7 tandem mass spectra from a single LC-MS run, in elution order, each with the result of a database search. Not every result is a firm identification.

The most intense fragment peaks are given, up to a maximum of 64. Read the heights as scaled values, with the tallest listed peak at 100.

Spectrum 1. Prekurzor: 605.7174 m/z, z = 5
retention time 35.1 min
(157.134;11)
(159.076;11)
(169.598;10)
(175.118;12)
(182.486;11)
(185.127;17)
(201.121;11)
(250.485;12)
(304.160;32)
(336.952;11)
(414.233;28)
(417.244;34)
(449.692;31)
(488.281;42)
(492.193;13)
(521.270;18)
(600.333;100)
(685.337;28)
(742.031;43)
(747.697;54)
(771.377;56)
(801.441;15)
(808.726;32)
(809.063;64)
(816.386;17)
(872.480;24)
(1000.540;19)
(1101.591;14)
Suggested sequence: SVKGEVIASTFDRPPSDHTQAAELAIER (fairly high, 90%)
Modified residues: none; Monoisotopic mass: 3023.5312 Da; Neutral mass: 3023.551 Da
Identified fragments:
b6	600.333
b23+++ M+1	809.063
y21+++	771.377
y20+++	747.697
b21+++	742.031
y4	488.281
y3	417.244
y2	304.160
b23+++	808.726
internal-VKGE	414.233
y8	872.480
y9	1000.540
internal-IA	185.127
y7	801.441
y10	1101.591
y1	175.118
internal-AS	159.076
internal-IA-CO	157.134

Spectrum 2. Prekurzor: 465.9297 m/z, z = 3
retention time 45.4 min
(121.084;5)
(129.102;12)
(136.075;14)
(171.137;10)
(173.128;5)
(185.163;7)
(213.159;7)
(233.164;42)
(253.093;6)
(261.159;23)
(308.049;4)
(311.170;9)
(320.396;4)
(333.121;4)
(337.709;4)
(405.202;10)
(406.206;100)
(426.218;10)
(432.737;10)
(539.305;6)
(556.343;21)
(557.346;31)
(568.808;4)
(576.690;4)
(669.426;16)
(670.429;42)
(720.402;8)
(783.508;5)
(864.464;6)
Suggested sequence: FTVIAPDLLGHGR (fairly high, 90%)
Modified residues: none; Monoisotopic mass: 1394.7670 Da; Neutral mass: 1394.767 Da
Identified fragments:
y8++	432.737
y4	426.218
y8	864.464
y5	539.305

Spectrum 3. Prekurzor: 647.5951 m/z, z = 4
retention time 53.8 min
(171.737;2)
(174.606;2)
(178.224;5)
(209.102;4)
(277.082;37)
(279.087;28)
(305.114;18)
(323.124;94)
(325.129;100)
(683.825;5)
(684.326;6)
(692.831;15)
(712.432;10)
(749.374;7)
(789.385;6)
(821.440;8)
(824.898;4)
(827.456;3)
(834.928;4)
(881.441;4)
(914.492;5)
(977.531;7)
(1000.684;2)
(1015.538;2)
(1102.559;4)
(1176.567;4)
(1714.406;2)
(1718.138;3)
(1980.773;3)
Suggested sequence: AHGSALFERGETQILGVTTLDMIK (low, 60%) or another sequence or form (low, 40%)
Neutral mass: 2586.351 Da
Identified fragments:
b13++	692.831
y7	821.440
b14++	749.374
y9	977.531
b13-H2O++ M+1	684.326
b13-H2O++	683.825
b2	209.102
Likely interfering peptide: TAPTVASVLSTSDPEVIVR, charge 3, m/z 648.02; its peaks: y6 712.432, y7 827.456, y8 914.492, y9 1015.538

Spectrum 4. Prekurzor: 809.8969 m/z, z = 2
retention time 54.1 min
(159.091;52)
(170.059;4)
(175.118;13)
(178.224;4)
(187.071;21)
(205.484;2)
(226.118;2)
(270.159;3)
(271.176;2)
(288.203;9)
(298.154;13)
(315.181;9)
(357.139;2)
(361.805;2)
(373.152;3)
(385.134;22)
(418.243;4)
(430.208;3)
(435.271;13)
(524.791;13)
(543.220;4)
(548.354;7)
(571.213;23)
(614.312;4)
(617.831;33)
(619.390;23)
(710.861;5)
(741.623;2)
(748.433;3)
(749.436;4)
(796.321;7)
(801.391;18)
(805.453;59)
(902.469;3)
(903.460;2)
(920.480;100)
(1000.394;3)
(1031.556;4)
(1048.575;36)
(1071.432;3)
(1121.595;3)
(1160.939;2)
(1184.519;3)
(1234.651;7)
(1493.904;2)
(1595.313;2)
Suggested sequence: (-17.03)-QSGEWKDGEALFLR (high, 99%)
Modified residues: cyclisation to pyroglutamate on the N-terminus; Monoisotopic mass: 1617.7787 Da; Neutral mass: 1617.779 Da
Identified fragments:
y8	920.480
y7	805.453
imm W	159.091
y9	1048.575
y10++	617.831
y5	619.390
b5	571.213
b4	385.134
internal-GE	187.071
y1	175.118
y9++	524.791
y3	435.271
y2	288.203
internal-WK	315.181
y10	1234.651
y4	548.354
b7-H2O	796.321
y12++	710.861
a5	543.220
y9-NH3	1031.556
y3-NH3	418.243
b10	1071.432
y6	748.433
b9	1000.394
y8-H2O	902.469
internal-GEW	373.152
b11	1184.519
internal-WKD	430.208
y2-NH3	271.176
a4	357.139
y8-NH3	903.460

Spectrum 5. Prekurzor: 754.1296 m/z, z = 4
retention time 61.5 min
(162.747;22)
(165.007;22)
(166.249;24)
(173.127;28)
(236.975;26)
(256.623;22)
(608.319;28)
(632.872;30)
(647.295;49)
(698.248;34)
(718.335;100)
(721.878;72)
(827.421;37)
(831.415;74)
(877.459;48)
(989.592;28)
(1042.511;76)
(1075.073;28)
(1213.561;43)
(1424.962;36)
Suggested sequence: DTKLGAEEITRDIPNVSDEVLADLDER (low, 60%) or another sequence or form (low, 40%)
Neutral mass: 3012.489 Da
Identified fragments:
y6	718.335
b19++	1042.511
y7	831.415
b13++	721.878
y5	647.295
b15++	827.421

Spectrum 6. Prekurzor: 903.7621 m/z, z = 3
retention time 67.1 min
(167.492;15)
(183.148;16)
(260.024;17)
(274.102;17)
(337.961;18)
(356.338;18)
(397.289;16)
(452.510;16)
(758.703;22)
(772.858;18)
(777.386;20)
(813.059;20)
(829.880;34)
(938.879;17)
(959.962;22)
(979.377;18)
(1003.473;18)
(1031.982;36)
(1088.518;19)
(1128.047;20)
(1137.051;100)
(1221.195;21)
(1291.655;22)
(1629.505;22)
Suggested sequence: DASYPLGSLFGGPSVDDDLDRDLER (fairly high, 90%)
Modified residues: none; Monoisotopic mass: 2708.2566 Da; Neutral mass: 2708.264 Da
Identified fragments:
y21++	1137.051
y19++	1031.982
y15++	829.880
y17++	959.962
y21-H2O++	1128.047
y20++	1088.518
y13++	772.858
y18++	1003.473
b3	274.102

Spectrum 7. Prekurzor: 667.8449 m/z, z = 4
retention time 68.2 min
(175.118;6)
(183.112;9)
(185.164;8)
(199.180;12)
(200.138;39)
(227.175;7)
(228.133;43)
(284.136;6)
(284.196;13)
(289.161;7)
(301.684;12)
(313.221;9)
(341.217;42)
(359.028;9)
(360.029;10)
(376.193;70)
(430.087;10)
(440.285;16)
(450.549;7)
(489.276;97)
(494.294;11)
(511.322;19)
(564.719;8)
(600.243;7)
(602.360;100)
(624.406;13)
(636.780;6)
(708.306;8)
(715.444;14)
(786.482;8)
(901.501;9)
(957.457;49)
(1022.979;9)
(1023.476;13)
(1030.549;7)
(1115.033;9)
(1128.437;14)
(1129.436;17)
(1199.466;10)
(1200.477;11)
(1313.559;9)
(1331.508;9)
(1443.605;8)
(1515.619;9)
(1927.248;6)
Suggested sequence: NLLVAIMPWEGHNYEDAIILSNR (high, 99%)
Modified residues: none; Monoisotopic mass: 2667.3479 Da; Neutral mass: 2667.350 Da
Identified fragments:
y5	602.360
y4	489.276
y3	376.193
y16++	957.457
b2	228.133
b3	341.217
a2	200.138
b5	511.322
b4	440.285
y6	715.444
b6	624.406
internal-LVA	284.196
y17++ M+1	1023.476
internal-LL-CO	199.180
y5++	301.684
b5-NH3	494.294
a3	313.221
y19++	1115.033
y17++	1022.979
y8	901.501
y7	786.482
internal-LL	227.175
y9	1030.549
y2	289.161
y1	175.118
internal-PW	284.136

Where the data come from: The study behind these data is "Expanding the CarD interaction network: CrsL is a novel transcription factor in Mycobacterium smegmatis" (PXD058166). Sample: Mycolicibacterium smegmatis. FLAG pull-downs were used to find interaction partners of the essential transcription factor CarD and of ApeB in Mycobacterium smegmatis. Eluates from CarD-FLAG, ApeB-FLAG and untagged wild-type strains were analysed at exponential and stationary growth phase, one run each. The sample: material: cells; genotype: CarD-FLAG; treatment: anhydrotetracycline induction; dose: 1 ng/mL anhydrotetracycline; time: exponential phase (6 h); medium: Middlebrook 7H9 with 0.2% glycerol and 0.05% Tween 80; extract: anti-FLAG immunoprecipitation eluate. enzyme=trypsin. The peptide ions were fragmented by HCD; the mass spectrometer was Orbitrap Fusion Lumos.